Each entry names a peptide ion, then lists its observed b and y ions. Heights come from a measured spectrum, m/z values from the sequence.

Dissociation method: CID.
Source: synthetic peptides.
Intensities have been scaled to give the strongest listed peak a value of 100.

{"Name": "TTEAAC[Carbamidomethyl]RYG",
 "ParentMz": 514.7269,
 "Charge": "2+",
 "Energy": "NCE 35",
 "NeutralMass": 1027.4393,
 "mz_array": [203.103, 239.103, 313.639, 332.145, 395.204, 403.182, 413.679, 464.203, 474.219, 477.211, 555.234, 626.271, 634.250, 697.309, 790.351, 826.351],
 "intensity_array": [34, 18, 30, 11, 43, 24, 43, 12, 34, 99, 71, 71, 8, 62, 38, 100],
 "annotation": ["b2", "y2", "y5++", "b3", "y3", "b4", "y7++", "y8++", "b5", "b8++", "y4", "y5", "b6", "y6", "b7", "y7"]}

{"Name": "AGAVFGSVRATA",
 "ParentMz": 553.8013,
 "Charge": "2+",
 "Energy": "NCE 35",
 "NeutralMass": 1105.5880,
 "mz_array": [191.103, 200.103, 262.140, 299.171, 404.719, 418.241, 423.235, 446.240, 454.253, 458.754, 489.772, 503.261, 509.277, 517.309, 518.283, 590.293, 604.341, 661.363, 689.362, 808.431, 845.463, 907.500, 916.500],
 "intensity_array": [2, 7, 2, 22, 3, 26, 2, 23, 5, 6, 2, 7, 92, 17, 16, 4, 11, 56, 5, 100, 8, 2, 10],
 "annotation": ["y2", "b3", "y3", "b4", "y8++", "y4", "b9++", "b5", "y9++", "b10++", "y10++", "b6", "b11++", "y5", "y11++", "b7", "y6", "y7", "b8", "y8", "b9", "y9", "b10"]}

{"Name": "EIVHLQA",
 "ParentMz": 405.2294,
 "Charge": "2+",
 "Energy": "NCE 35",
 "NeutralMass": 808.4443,
 "mz_array": [218.114, 234.632, 243.134, 296.676, 331.198, 360.706, 468.257, 567.325, 592.345, 720.404],
 "intensity_array": [16, 8, 20, 40, 20, 100, 52, 48, 8, 12],
 "annotation": ["y2", "y4++", "b2", "b5++", "y3", "b6++", "y4", "y5", "b5", "b6"]}

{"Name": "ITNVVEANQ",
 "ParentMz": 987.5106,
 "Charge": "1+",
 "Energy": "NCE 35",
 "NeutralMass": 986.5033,
 "mz_array": [329.182, 428.250, 461.199, 527.319, 560.267, 656.361, 659.336, 727.398, 773.379, 841.441, 874.427],
 "intensity_array": [1, 9, 16, 17, 13, 50, 8, 93, 12, 100, 4],
 "annotation": ["b3", "b4", "y4", "b5", "y5", "b6", "y6", "b7", "y7", "b8", "y8"]}

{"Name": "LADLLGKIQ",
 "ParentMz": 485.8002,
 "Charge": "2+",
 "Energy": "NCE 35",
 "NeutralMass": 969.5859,
 "mz_array": [147.076, 185.128, 260.160, 279.684, 300.155, 388.255, 393.740, 413.239, 429.258, 445.277, 526.324, 558.361, 583.345, 671.445, 711.440, 786.472, 824.524, 857.509],
 "intensity_array": [3, 26, 1, 3, 26, 5, 3, 27, 4, 80, 39, 50, 5, 17, 2, 100, 11, 12],
 "annotation": ["y1", "b2", "y2", "y5++", "b3", "y3", "y7++", "b4", "y8++", "y4", "b5", "y5", "b6", "y6", "b7", "y7", "b8", "y8"]}

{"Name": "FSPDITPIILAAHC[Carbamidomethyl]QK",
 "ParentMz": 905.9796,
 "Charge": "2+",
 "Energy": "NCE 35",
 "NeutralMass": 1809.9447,
 "mz_array": [435.202, 447.187, 560.271, 572.261, 575.824, 626.348, 643.298, 661.319, 682.890, 714.335, 788.929, 827.419, 832.927, 871.456, 940.503, 984.540, 1053.587, 1097.624, 1150.640, 1168.661, 1239.698, 1251.688, 1364.772, 1376.757, 1536.788],
 "intensity_array": [4, 1, 4, 7, 2, 7, 16, 8, 8, 10, 100, 12, 7, 3, 6, 3, 2, 4, 60, 3, 2, 27, 3, 3, 1],
 "annotation": ["y3", "b4", "b5", "y4", "y10++", "y11++", "y5", "b6", "y12++", "y6", "y14++", "y7", "b15++", "b8", "y8", "b9", "y9", "b10", "y10", "b11", "b12", "y11", "y12", "b13", "b14"]}